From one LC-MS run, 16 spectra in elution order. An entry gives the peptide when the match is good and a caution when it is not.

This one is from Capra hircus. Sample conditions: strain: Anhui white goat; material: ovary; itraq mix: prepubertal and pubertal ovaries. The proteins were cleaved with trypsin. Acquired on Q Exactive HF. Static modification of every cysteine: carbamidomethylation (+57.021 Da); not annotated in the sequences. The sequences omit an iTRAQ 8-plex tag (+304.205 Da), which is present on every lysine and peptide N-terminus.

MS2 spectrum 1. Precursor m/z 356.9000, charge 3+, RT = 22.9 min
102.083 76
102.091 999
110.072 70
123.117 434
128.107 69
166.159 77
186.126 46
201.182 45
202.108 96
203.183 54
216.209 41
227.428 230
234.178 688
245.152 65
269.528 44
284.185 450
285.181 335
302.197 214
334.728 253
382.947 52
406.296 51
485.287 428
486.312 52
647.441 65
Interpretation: unassigned

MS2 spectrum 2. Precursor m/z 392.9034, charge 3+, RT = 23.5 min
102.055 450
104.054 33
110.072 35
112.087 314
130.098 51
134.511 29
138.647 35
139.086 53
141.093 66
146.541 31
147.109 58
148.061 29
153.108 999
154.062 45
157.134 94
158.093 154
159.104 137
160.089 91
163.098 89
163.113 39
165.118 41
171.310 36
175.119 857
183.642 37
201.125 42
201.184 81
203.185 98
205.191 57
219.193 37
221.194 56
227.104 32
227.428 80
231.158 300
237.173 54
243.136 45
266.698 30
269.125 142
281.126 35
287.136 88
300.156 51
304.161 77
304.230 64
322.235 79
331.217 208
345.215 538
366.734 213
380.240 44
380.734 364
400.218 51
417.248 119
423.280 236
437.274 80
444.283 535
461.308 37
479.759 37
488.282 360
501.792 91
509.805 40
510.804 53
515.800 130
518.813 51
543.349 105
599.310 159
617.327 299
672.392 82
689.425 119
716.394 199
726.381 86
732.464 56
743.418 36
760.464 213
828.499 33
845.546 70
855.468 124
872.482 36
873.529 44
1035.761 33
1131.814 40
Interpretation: RVEALER
Confidence: 0.95
Could also be: nothing close
Mods: only the fixed ones
Ion assignments: 175.12 y1 | 345.22 b3++ | 102.06 imm(E) | 380.73 b4++ | 488.28 y4 | 112.09 imm(R-NH3) | 231.16 b1++ | 617.33 y5 | 760.46 b4 | 716.39 y6 | 599.31 y5-H2O | 158.09 y1-NH3 | 689.43 b3 | 417.25 y3 | 543.35 b2-NH3 | 501.79 b6++ | 287.14 y2-NH3 | 672.39 b3-NH3 | 437.27 b5++ | 304.16 y2 | 845.55 a5 | 732.46 a4 | 400.22 y3-NH3 | 300.16 y5-H2O++ | 243.14 internal LE | 873.53 b5 | 461.31 b1

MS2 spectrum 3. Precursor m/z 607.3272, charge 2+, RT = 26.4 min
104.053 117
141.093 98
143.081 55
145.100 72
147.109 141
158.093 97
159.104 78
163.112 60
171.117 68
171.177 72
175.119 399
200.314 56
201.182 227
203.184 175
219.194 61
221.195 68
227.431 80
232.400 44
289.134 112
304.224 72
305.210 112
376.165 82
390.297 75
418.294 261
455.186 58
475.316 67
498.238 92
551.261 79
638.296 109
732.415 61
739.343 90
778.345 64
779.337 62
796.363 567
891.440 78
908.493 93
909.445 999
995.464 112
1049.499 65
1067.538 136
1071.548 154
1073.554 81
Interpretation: LGTSSASMR
Confidence: 0.95
Could also be: nothing close
Mods: only the fixed ones
Ion assignments: 796.36 y8 | 175.12 y1 | 418.29 b1 | 104.05 imm(M) | 289.13 y2-NH3 | 305.21 tag ion | 638.30 y6 | 158.09 y1-NH3 | 908.49 b7 | 739.34 y7 | 376.17 y3-NH3 | 551.26 y5 | 390.30 a1 | 475.32 b2 | 778.35 y8-H2O | 779.34 y8-NH3 | 732.42 b5-H2O

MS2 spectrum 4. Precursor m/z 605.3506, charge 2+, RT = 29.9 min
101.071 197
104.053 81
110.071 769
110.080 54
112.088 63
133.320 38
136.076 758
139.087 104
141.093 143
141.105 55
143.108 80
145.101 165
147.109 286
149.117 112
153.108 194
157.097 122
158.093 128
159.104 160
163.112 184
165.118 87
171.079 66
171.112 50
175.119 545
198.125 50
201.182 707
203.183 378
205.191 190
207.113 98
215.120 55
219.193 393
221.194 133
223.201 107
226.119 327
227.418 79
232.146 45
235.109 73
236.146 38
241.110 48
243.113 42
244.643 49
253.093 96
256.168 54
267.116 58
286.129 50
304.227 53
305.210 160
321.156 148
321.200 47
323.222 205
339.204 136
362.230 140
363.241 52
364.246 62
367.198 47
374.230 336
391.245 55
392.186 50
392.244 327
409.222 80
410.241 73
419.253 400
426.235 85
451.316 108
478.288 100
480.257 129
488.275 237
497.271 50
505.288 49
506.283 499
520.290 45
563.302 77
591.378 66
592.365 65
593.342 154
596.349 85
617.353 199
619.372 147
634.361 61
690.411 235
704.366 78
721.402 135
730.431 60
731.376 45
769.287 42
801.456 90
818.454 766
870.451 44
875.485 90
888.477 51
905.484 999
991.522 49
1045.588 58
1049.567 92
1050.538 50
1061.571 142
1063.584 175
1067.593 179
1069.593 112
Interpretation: SPQLAAYR
Confidence: 0.85
Could also be: nothing close
Mods: only the fixed ones
Ion assignments: 818.45 y7 | 136.08 imm(Y) | 175.12 y1 | 392.24 b1 | 617.35 b3 | 101.07 imm(Q) | 593.34 y5 | 321.16 y2-NH3 | 339.20 internal PQL | 721.40 y6 | 480.26 y4 | 158.09 y1-NH3 | 596.35 precursor-H2O++ | 409.22 y3 | 704.37 y6-NH3 | 410.24 internal PQLA | 112.09 imm(R-NH3) | 364.25 a1 | 256.17 internal LAA

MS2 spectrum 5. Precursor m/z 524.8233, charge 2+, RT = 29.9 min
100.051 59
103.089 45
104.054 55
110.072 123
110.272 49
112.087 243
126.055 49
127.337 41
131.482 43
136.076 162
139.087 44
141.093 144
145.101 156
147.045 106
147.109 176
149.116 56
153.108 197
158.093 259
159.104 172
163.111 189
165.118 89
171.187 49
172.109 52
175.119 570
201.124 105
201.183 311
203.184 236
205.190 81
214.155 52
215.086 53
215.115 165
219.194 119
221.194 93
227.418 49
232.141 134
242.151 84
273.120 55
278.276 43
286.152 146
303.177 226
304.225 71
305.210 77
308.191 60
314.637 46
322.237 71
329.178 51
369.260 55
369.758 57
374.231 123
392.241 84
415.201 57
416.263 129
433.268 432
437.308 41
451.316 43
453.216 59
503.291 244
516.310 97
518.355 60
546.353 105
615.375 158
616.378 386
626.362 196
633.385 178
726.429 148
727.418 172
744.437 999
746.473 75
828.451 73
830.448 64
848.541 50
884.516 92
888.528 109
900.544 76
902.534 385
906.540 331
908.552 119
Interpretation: QLSLAGR
Confidence: 0.85
Could also be: nothing close
Mods: only the fixed ones
Taxon: Capra hircus
Ion assignments: 175.12 y1 | 433.27 b1 | 616.38 y6 | 158.09 y1-NH3 | 503.29 y5 | 112.09 imm(R-NH3) | 303.18 y3 | 633.39 b3 | 215.12 y2-NH3 | 615.38 b3-H2O | 286.15 y3-NH3 | 232.14 y2 | 416.26 y4 | 546.35 b2 | 516.31 precursor-NH3++ | 242.15 internal LAG | 746.47 b4 | 518.36 a2

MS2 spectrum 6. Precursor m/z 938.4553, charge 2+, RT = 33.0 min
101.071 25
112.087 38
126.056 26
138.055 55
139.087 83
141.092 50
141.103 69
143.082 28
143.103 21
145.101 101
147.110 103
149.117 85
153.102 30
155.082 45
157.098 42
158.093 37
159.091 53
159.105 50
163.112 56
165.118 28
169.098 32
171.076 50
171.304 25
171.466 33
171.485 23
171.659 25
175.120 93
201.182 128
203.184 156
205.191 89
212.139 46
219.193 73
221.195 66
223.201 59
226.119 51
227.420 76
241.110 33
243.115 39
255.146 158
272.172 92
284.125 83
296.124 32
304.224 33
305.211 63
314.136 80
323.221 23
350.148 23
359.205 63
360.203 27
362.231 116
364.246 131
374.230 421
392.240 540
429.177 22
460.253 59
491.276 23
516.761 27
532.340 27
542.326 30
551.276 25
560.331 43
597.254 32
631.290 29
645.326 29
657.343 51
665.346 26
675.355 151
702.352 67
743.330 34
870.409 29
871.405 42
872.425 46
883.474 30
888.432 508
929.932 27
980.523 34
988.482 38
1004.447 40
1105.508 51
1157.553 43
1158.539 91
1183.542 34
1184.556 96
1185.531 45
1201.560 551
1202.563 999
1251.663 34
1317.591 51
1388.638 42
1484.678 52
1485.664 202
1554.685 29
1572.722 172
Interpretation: SPADPTDWGGQTSPR
Confidence: 0.99
Could also be: nothing close
Mods: only the fixed ones
Ion assignments: 1201.56 y11 | 392.24 b1 | 888.43 y8 | 255.15 y2-NH3 | 675.36 b4 | 364.25 a1 | 1184.56 y11-NH3 | 175.12 y1 | 272.17 y2 | 284.13 internal PAD | 314.14 internal DPT | 702.35 y7 | 305.21 tag ion | 359.21 y3 | 460.25 y4 | 159.09 imm(W) | 1484.68 y14 | 657.34 b4-H2O | 560.33 b3 | 871.41 y8-NH3 | 988.48 b7 | 112.09 imm(R-NH3) | 158.09 y1-NH3 | 1183.54 y11-H2O | 597.25 internal PADPTD | 296.12 internal DPT-H2O | 542.33 b3-H2O | 645.33 y6 | 870.41 y8-H2O | 929.93 precursor-NH3++ | 532.34 a3 | 101.07 imm(Q)

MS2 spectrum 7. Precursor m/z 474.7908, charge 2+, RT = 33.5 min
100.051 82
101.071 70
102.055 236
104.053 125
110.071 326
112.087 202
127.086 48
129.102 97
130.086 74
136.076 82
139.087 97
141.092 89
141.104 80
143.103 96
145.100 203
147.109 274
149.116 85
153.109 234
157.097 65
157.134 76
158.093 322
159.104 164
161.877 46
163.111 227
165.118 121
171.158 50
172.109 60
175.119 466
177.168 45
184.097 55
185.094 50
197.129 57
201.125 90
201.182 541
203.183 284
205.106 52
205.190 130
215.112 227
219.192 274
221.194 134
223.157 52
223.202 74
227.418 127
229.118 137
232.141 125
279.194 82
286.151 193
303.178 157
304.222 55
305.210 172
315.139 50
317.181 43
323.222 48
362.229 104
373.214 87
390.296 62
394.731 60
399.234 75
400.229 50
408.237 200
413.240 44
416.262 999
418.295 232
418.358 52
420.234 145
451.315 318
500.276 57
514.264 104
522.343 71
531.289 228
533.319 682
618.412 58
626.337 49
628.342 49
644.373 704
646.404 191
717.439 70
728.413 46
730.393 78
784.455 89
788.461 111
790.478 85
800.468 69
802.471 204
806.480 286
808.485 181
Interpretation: unknown

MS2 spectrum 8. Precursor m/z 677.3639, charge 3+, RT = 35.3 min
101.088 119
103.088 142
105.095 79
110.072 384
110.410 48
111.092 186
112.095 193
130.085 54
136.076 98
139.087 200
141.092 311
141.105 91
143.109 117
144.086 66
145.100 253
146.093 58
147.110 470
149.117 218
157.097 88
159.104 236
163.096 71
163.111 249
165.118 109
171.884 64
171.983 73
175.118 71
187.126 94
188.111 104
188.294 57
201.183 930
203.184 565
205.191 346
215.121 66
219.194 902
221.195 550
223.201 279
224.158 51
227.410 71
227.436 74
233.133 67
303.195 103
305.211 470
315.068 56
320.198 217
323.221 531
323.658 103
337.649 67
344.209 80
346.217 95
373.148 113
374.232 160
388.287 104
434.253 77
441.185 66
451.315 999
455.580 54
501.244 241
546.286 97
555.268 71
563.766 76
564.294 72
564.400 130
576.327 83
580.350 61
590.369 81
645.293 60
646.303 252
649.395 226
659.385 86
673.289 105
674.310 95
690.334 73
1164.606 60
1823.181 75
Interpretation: not identified

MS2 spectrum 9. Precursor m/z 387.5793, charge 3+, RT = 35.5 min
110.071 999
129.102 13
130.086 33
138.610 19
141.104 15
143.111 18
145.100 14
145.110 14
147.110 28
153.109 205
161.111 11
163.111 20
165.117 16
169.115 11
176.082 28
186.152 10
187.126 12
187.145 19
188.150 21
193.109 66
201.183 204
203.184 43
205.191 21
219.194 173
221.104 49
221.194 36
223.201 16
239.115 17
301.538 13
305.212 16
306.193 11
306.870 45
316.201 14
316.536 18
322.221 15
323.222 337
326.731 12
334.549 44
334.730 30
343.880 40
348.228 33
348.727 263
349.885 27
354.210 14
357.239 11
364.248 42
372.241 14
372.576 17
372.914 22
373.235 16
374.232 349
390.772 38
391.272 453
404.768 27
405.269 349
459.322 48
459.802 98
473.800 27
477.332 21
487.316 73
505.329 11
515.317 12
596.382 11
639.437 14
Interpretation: unassigned

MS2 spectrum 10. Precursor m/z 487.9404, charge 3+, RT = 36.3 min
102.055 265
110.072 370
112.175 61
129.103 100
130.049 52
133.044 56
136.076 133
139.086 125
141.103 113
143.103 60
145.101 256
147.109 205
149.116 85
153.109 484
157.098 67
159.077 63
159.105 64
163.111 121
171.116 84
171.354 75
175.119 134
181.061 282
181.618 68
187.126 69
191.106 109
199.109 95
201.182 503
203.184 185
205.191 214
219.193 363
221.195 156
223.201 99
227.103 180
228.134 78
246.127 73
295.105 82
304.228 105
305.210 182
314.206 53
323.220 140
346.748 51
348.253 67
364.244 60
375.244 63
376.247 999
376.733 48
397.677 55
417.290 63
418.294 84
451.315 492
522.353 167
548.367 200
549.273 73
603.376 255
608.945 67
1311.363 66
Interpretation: unidentified

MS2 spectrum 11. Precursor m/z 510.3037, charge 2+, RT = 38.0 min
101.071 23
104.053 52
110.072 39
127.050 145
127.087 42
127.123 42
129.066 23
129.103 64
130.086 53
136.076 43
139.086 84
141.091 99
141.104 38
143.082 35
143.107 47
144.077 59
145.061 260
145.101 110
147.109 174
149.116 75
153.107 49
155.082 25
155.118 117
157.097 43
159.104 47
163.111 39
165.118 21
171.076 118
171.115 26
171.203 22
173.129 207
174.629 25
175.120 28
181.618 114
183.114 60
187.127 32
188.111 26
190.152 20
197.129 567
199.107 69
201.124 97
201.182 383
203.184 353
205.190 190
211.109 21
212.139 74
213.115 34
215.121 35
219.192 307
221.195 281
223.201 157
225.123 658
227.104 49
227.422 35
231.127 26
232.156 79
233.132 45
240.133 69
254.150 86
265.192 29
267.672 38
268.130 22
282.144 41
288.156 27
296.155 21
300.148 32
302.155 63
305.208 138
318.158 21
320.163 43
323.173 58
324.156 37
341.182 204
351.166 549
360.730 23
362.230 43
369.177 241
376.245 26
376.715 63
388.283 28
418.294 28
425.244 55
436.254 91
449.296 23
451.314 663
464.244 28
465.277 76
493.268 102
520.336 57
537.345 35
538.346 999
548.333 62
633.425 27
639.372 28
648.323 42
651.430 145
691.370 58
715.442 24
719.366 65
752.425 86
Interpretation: unidentified

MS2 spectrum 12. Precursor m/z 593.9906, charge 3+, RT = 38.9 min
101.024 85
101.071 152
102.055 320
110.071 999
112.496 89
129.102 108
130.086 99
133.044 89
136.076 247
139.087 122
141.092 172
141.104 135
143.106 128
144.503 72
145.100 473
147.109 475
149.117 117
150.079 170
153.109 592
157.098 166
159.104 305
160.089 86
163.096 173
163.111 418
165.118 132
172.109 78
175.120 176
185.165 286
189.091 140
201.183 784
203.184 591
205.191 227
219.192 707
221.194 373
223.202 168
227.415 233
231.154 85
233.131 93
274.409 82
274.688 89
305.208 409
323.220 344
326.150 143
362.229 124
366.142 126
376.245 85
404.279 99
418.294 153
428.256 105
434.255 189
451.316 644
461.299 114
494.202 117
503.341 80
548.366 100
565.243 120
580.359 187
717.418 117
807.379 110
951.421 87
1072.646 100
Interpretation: not identified

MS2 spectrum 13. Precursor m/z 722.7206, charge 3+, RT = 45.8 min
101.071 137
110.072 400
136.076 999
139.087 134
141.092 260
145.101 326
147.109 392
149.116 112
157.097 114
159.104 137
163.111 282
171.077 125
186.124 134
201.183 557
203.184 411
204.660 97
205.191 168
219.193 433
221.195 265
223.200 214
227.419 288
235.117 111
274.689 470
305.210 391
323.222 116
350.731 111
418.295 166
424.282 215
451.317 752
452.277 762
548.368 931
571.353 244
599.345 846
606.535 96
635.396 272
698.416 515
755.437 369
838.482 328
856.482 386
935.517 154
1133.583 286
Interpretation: FFVGTYNVNGQSPK
Confidence: 0.85
Could also be: nothing close
Mods: only the fixed ones
Ion assignments: 136.08 imm(Y) | 548.37 y2 | 599.35 b2 | 452.28 b1 | 451.32 y1 | 698.42 b3 | 274.69 y2++ | 305.21 tag ion | 856.48 b5 | 755.44 b4 | 838.48 b5-H2O | 1133.58 b7 | 635.40 y3 | 571.35 a2 | 424.28 a1 | 101.07 imm(Q) | 157.10 internal VG

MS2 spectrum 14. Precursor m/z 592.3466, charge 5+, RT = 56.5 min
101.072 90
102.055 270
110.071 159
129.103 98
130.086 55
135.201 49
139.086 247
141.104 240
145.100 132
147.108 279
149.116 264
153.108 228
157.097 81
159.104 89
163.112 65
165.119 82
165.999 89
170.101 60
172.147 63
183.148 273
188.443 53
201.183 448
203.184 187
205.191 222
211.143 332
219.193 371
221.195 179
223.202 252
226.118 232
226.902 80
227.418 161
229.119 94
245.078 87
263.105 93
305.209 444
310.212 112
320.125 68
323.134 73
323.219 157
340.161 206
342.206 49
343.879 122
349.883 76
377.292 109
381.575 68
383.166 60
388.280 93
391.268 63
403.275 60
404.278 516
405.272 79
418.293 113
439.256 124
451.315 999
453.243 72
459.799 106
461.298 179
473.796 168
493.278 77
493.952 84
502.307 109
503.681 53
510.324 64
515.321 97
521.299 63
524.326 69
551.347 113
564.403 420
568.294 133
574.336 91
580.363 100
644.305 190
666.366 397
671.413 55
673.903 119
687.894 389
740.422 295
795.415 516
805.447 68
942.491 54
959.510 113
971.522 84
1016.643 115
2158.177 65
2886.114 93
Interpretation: VFDEFKPLVEEPQNLIK
Confidence: 0.98
Could also be: nothing close
Mods: only the fixed ones
Taxon: Homo sapiens
Ion assignments: 451.32 y1 | 795.42 b4 | 404.28 b1 | 305.21 tag ion | 564.40 y2 | 666.37 b3 | 687.89 b6++ | 102.06 imm(E) | 340.16 internal PQN | 568.29 internal PLVEE | 439.26 internal PLVE | 1016.64 y6 | 551.35 b2 | 310.21 internal PLV | 101.07 imm(Q) | 453.24 internal PQNL | 942.49 b5

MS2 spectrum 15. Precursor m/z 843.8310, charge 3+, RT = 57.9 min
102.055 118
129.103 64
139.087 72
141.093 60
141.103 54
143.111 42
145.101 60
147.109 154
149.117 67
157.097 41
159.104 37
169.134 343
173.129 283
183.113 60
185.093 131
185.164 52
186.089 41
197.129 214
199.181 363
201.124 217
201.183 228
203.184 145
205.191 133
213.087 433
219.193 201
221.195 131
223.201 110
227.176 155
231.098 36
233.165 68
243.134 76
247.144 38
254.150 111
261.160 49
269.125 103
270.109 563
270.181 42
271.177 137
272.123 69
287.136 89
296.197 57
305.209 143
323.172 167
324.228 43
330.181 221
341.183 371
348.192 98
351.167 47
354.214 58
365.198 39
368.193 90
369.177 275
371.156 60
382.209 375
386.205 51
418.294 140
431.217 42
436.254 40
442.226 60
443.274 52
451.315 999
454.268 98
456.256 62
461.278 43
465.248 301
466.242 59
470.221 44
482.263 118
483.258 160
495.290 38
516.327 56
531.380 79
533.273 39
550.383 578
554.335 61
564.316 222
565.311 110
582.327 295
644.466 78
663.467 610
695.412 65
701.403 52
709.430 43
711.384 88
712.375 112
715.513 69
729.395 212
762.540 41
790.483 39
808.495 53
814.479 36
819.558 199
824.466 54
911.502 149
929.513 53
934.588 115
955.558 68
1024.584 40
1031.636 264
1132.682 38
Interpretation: no reliable match

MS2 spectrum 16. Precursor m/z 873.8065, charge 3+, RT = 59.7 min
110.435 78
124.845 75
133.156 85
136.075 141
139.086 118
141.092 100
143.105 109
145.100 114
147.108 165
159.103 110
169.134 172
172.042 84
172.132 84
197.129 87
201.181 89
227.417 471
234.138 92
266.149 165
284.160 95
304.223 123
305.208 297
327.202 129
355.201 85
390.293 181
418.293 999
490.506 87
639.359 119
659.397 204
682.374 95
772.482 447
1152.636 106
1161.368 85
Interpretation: no confident match